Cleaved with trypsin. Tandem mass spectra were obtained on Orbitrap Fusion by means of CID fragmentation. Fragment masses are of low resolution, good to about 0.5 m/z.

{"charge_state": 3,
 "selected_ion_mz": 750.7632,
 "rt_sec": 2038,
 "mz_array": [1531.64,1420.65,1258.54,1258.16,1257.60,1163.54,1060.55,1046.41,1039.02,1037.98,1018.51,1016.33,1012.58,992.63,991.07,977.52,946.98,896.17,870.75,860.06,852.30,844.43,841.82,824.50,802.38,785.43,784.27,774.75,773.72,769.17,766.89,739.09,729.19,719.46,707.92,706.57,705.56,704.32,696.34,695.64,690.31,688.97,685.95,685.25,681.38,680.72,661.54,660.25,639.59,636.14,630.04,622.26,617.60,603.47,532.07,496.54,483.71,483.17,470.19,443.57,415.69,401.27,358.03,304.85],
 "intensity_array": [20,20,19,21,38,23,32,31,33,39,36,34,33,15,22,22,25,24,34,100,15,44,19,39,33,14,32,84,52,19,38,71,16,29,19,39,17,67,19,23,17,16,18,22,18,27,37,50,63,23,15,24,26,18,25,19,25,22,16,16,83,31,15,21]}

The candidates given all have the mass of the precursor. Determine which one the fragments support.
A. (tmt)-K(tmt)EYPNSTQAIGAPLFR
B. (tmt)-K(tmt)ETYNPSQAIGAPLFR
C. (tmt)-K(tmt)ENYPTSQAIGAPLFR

Option: C; peptide: (tmt)-K(tmt)ENYPTSQAIGAPLFR. Per candidate, the matched b and y ions number 12 for A, 12 for B and 14 for C.

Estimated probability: 0.99
Ions assigned: 532.07 is y4, 603.47 is y5, 660.25 is y6, 844.43 is y8, 1257.60 is y12, 1420.65 is y13, 415.69 is b3^2+, 704.32 is b8^2+, 739.09 is b9^2+, 824.50 is b11^2+, 860.06 is b12^2+, 802.38 is a3, 1163.54 is a6